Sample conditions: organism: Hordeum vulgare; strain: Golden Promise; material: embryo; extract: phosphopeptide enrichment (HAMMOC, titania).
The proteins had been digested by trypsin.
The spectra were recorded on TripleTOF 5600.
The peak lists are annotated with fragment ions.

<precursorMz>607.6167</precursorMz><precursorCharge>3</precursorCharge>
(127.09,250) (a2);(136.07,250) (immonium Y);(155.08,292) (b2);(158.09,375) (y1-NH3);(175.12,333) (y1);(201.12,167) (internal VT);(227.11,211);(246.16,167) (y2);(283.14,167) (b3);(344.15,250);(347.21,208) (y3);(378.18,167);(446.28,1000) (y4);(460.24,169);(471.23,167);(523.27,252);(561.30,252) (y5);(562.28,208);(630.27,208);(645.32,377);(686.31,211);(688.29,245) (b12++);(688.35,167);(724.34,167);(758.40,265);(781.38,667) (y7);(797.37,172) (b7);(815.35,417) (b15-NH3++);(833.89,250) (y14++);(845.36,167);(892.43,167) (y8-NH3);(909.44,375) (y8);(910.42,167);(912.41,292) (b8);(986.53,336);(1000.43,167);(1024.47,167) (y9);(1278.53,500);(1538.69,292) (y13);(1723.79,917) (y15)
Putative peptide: PGQGDRWDQGYDVTAR
Probability correct: 99%
Other possibilities: none
Elemental formula: C77H113N25O27
Theoretical neutral mass: 1819.8238 Da
Error: +2.5 ppm
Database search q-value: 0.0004
Order not fixed by the main ion series: G4-W7, G10-Y11